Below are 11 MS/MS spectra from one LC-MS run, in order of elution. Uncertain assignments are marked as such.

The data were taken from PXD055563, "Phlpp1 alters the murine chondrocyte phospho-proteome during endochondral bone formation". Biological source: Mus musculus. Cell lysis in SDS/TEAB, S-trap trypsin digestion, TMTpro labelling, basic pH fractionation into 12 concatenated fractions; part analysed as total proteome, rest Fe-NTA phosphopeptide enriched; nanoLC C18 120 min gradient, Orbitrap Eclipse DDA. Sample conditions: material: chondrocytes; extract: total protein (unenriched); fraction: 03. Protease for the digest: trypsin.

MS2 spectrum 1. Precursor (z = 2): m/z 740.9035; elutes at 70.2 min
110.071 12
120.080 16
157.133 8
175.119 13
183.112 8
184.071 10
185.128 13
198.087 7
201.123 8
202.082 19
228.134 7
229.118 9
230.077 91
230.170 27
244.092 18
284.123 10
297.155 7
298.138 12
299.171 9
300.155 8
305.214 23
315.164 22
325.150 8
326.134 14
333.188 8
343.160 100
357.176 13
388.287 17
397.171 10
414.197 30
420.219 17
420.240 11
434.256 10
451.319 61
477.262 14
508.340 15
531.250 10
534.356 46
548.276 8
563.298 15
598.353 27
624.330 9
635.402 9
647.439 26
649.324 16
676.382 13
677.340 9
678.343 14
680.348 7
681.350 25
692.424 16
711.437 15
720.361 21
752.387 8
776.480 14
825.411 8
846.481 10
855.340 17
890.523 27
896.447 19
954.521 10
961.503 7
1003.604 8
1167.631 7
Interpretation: NDIAINELM[+15.9949]K[+304.2071], 99%
Elemental formula: C57[13C]7H110N14[15N]2O21S
Calculated monoisotopic mass: 1479.7928 Da
Share of listed intensity explained: 53%
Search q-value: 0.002
Observed mass: 1479.792 Da
Peak assignments: 202.082: a2, 230.077: b2, 299.171: internal AIN, 300.155: internal DIA, 305.214: intact tag, 315.164: a3, 325.150: b3-H2O, 326.134: b3-NH3, 343.160: b3, 357.176: internal INE, 397.171: b4-NH3, 414.197: b4, 451.319: y1, 534.356: y2-CH4SO, 598.353: y2, 647.439: y3-CH4SO, 711.437: y3, 776.480: y4-CH4SO, 890.523: y5-CH4SO, 954.521: y5, 1003.604: y6-CH4SO

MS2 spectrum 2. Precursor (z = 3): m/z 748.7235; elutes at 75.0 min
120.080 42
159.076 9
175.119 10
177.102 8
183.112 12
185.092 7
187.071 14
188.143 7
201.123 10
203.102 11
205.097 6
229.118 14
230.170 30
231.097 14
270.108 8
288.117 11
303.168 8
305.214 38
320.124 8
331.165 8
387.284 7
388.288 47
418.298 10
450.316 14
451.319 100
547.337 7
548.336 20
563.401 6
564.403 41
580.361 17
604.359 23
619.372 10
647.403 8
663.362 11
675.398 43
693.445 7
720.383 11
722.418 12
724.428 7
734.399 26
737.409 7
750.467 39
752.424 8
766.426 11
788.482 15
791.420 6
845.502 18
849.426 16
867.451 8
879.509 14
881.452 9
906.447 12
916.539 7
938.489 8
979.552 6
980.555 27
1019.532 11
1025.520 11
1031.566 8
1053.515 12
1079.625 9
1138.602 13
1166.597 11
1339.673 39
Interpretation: [+304.2071]-LEGALGADTTEDGEEK[+304.2071] picked at isotope +1, 99%
Elemental formula: C82[13C]14H157N19[15N]4O37
Calculated monoisotopic mass: 2242.1462 Da
Share of listed intensity explained: 34%
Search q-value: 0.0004
Observed mass: 2243.149 Da (M+1 peak)
Peak assignments: 270.108: internal ADT-H2O, 288.117: internal ADT, 305.214: intact tag, 418.298: b1, 451.319: y1, 547.337: b2, 548.336: b2 13C, 580.361: y2, 604.359: b3, 647.403: a4, 675.398: b4, 766.426: y4, 788.482: b5, 845.502: b6, 881.452: y5, 916.539: b7, 1031.566: b8

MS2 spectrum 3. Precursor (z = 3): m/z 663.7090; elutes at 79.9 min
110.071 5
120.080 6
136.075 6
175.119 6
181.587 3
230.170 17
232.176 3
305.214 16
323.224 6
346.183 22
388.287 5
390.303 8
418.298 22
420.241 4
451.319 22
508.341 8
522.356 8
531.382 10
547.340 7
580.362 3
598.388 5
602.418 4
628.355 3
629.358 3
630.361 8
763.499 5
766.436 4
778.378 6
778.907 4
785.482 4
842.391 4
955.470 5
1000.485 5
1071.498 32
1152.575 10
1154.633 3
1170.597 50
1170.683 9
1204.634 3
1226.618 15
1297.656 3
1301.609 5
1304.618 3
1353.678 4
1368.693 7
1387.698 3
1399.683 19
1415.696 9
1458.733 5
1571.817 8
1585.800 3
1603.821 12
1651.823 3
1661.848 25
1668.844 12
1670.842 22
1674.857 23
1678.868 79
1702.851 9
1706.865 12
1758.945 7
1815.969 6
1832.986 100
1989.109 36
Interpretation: [+304.2071]-LLATEQEDAAVAK[+304.2071] with a sodium ion in place of a proton (+21.982 Da); the site is not settled, 90%
Observed mass: 1988.105 Da
Peak assignments: 305.214: intact tag, 390.303: a1, 418.298: b1, 451.319: y1, 522.356: y2, 531.382: b2, 602.418: b3, 763.499: y5, 1226.618: b8, 1297.656: b9, 1368.693: b10, 1387.698: y10, 1458.733: y11, 1571.817: y12, 1989.109: prec

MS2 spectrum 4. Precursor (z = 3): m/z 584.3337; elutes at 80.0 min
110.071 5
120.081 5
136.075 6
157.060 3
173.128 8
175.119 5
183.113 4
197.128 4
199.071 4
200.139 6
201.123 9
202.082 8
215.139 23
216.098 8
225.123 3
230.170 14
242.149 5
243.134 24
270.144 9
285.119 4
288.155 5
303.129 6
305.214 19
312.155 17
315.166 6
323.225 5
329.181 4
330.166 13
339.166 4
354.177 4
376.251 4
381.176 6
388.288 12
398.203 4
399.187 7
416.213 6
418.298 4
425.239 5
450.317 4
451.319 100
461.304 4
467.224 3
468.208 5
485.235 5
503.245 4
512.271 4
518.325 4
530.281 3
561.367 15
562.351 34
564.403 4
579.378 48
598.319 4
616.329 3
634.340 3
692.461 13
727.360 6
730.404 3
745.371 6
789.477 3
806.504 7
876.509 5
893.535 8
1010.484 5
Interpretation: IESLSSQLSNLQK[+304.2071], 99%
Elemental formula: C69[13C]7H132N18[15N]2O26
Calculated monoisotopic mass: 1749.9797 Da
Share of listed intensity explained: 74%
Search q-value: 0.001
Observed mass: 1749.979 Da
Peak assignments: 173.128: internal SL-CO, 183.113: internal SL-H2O, 201.123: internal SL, 202.082: internal SN, 215.139: a2, 216.098: internal SQ, 225.123: b2-H2O, 242.149: internal QL, 243.134: b2, 270.144: internal SLS-H2O, 285.119: internal SSQ-H2O, 288.155: internal SLS, 303.129: internal SSQ, 305.214: intact tag, 312.155: b3-H2O, 315.166: internal LSN, 329.181: internal SQL, 330.166: b3, 416.213: internal LSSQ, 425.239: b4-H2O, 451.319: y1, 512.271: b5-H2O, 530.281: b5, 561.367: y2-H2O, 562.351: y2-NH3, 579.378: y2, 692.461: y3, 727.360: b7-H2O, 745.371: b7, 789.477: y4-NH3, 806.504: y4, 876.509: y5-NH3, 893.535: y5

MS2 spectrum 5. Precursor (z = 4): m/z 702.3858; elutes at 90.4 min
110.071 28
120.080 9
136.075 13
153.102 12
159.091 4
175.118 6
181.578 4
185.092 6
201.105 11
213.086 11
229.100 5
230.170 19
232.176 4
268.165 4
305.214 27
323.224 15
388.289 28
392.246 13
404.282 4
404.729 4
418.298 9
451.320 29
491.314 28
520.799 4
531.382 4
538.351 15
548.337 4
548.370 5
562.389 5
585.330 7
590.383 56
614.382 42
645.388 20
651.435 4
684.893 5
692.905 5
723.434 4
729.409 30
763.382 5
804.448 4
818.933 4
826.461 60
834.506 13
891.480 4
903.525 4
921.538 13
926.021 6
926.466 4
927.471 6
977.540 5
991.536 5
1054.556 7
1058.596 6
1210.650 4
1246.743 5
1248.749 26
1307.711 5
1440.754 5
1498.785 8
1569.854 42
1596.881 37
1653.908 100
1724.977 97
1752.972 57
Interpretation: [+304.2071]-SVVLMSHLGRPDGVPMPDK[+304.2071]Y, 99%
Elemental formula: C113[13C]14H206N28[15N]4O34S2
Calculated monoisotopic mass: 2805.5167 Da
Share of listed intensity explained: 69%
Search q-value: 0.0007
Observed mass: 2805.514 Da
Peak assignments: 110.071: imm H, 136.075: imm Y, 185.092: internal PD-CO, 201.105: internal PM-CO, 213.086: internal PD, 229.100: internal PM, 305.214: intact tag, 392.246: b1, 404.729: y4-H2O 2+, 491.314: b2, 520.799: b7-H2O 2+, 548.337: internal DK[+304.2071], 562.389: a3, 590.383: b3, 614.382: y2, 645.388: internal PDK[+304.2071], 692.905: b10 2+, 729.409: y3, 826.461: y4, 834.506: b5, 903.525: b6-H2O, 921.538: b6, 1054.556: y6, 1058.596: b7, 1210.650: y8, 1596.881: b12, 1653.908: b13, 1724.977: a14, 1752.972: b14

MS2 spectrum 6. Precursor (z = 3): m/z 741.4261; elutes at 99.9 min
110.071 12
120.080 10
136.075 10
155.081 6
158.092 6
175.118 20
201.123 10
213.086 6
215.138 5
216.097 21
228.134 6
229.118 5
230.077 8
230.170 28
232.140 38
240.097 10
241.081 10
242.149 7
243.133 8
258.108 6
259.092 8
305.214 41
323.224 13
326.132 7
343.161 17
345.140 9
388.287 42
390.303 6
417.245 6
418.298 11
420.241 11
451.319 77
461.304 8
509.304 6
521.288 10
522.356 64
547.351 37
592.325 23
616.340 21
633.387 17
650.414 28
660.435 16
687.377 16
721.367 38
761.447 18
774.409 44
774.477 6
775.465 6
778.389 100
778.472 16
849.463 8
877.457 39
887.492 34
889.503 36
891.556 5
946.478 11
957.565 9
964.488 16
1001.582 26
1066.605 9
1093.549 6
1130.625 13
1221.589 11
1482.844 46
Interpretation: NK[+304.2071]LNDLEEALQQAK[+304.2071], 99%
Elemental formula: C84[13C]14H166N22[15N]4O31
Calculated monoisotopic mass: 2221.2563 Da
Share of listed intensity explained: 31%
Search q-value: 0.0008
Observed mass: 2221.256 Da
Peak assignments: 305.214: intact tag, 343.161: internal LND, 451.319: y1, 522.356: y2, 547.351: b2, 633.387: y3-NH3, 650.414: y3, 660.435: b3, 761.447: y4-NH3, 774.477: b4, 775.465: internal K[+304.2071]LND, 778.472: y4, 889.503: b5, 891.556: y5

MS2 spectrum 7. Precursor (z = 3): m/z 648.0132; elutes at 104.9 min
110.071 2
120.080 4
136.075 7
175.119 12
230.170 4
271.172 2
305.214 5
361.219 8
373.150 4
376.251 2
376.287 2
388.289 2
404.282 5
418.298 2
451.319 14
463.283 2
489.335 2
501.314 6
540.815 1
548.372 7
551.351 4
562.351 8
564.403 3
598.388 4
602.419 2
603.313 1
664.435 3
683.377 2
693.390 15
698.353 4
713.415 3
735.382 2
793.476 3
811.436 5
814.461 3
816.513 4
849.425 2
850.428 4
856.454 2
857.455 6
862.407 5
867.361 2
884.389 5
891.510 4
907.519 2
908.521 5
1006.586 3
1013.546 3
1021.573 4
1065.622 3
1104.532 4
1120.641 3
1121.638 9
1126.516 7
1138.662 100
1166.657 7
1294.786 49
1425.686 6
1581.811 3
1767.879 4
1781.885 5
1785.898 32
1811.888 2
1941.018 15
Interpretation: [+304.2071]-AILVDLEPGTMDSVR plus a sodium ion in place of a proton (+21.982 Da), site not determined, 40%
Observed mass: 1941.018 Da
Peak assignments: 175.119: y1, 305.214: intact tag, 361.219: y3, 376.251: b1, 489.335: b2, 602.419: b3, 816.513: b5, 862.407: y8, 1126.516: y10, 1581.811: b12

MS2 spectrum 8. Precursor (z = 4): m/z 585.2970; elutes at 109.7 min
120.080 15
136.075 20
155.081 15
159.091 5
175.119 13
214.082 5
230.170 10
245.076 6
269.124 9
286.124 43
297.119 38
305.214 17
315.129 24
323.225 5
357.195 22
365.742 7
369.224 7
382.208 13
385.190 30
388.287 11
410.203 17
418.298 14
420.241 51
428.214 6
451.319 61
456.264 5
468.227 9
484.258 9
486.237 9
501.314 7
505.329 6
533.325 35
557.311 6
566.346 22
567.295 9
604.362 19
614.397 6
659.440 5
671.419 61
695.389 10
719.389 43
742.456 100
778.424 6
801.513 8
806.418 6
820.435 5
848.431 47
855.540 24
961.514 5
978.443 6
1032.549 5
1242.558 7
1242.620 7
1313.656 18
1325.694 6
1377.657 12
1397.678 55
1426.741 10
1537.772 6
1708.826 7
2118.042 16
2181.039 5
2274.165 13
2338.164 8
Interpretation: [+304.2071]-DLADELALVDVM[+15.9949]EDK[+304.2071] and a calcium ion in place of two protons (+37.947 Da), position not fixed by the fragments, 90%
Observed mass: 2337.159 Da
Peak assignments: 305.214: intact tag, 420.241: b1, 451.319: y1, 505.329: a2, 533.325: b2, 566.346: y2, 604.362: b3, 695.389: y3, 719.389: b4, 778.424: y4-CH4SO, 820.435: a5, 848.431: b5, 961.514: b6, 1032.549: b7, 1242.620: y8-CH4SO, 1313.656: y9-CH4SO, 1377.657: y9, 1397.678: b10, 1426.741: y10-CH4SO, 1708.826: b13-CH4SO, 2338.164: prec

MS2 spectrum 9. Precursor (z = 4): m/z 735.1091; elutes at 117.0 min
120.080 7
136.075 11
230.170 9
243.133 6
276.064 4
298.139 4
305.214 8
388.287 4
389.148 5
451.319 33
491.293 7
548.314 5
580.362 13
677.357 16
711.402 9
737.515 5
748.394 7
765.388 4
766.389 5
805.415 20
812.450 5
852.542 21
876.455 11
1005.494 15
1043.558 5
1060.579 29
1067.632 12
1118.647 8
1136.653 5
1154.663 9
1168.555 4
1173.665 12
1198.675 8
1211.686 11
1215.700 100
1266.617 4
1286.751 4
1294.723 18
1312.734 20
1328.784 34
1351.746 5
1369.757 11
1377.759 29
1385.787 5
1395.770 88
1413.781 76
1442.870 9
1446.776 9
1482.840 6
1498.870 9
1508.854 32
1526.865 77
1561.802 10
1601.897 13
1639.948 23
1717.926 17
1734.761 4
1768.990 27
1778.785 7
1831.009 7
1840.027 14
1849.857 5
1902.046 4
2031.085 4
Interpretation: [+304.2071]-WGEAGAEYVVESTGVFTTMEK[+304.2071] plus a calcium ion in place of two protons (+37.947 Da), site not determined, 90%
Observed mass: 2936.407 Da
Peak assignments: 120.080: imm F, 136.075: imm Y, 305.214: intact tag, 451.319: y1, 491.293: b1, 548.314: b2, 580.362: y2, 677.357: b3, 711.402: y3, 748.394: b4, 805.415: b5, 812.450: y4, 876.455: b6, 1005.494: b7, 1168.555: b8, 1778.785: b14

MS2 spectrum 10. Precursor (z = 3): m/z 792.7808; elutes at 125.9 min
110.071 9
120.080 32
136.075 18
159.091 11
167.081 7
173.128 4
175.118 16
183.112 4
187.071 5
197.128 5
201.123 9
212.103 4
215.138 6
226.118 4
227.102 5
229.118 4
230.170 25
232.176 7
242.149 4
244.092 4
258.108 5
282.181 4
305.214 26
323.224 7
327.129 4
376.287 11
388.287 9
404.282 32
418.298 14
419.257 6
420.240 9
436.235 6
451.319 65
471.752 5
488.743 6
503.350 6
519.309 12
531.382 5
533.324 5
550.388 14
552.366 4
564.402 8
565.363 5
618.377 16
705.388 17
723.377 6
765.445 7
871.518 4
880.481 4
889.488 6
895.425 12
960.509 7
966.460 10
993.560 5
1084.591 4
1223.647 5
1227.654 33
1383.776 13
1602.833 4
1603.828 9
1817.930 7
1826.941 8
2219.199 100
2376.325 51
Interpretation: [+304.2071]-VVDFIDEGVNIGLEVK[+304.2071], carrying a sodium ion in place of a proton (+21.982 Da) at an undetermined site, 90%
Observed mass: 2375.321 Da
Peak assignments: 120.080: imm F, 305.214: intact tag, 376.287: a1, 404.282: b1, 451.319: y1, 503.350: b2, 550.388: y2, 618.377: b3, 765.445: b4, 871.518: y5, 993.560: b6, 1383.776: y10, 1826.941: b14, 2376.325: prec

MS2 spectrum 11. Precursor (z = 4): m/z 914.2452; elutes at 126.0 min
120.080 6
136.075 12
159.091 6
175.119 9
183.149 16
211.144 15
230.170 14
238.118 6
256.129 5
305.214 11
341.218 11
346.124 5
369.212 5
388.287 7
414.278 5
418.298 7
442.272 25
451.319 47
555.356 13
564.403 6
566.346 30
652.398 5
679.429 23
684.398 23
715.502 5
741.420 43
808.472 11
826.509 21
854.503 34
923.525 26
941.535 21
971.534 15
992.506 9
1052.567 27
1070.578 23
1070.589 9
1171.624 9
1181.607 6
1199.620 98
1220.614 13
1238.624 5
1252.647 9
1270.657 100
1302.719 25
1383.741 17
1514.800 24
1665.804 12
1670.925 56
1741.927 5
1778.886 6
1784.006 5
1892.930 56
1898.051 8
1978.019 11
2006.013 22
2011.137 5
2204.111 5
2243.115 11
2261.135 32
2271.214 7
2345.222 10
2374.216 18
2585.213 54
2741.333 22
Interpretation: [+304.2071]-HLEGLSEEAIMELNLPTGIPIVYELDK[+304.2071] with a sodium ion in place of a proton (+21.982 Da); the site is not settled, 90%
Observed mass: 3652.952 Da
Peak assignments: 136.075: imm Y, 183.149: internal LP-CO, 211.144: internal LP, 238.118: internal PTG-H2O, 256.129: internal PTG, 305.214: intact tag, 341.218: internal LNL, 346.124: internal SEE, 369.212: internal LPTG, 414.278: a1, 442.272: b1, 451.319: y1, 555.356: b2, 566.346: y2, 679.429: y3, 684.398: b3, 741.420: b4, 808.472: y4, 826.509: a5, 854.503: b5, 923.525: b6-H2O, 941.535: b6, 971.534: y5, 1052.567: b7-H2O, 1070.578: b7, 1171.624: a8, 1181.607: b8-H2O, 1199.620: b8, 1252.647: b9-H2O, 1270.657: b9, 1383.741: b10, 1665.804: b12, 1778.886: b13, 1892.930: b14, 1978.019: a15, 2006.013: b15, 2204.111: b17, 2243.115: b18-H2O, 2261.135: b18, 2271.214: y17, 2374.216: b19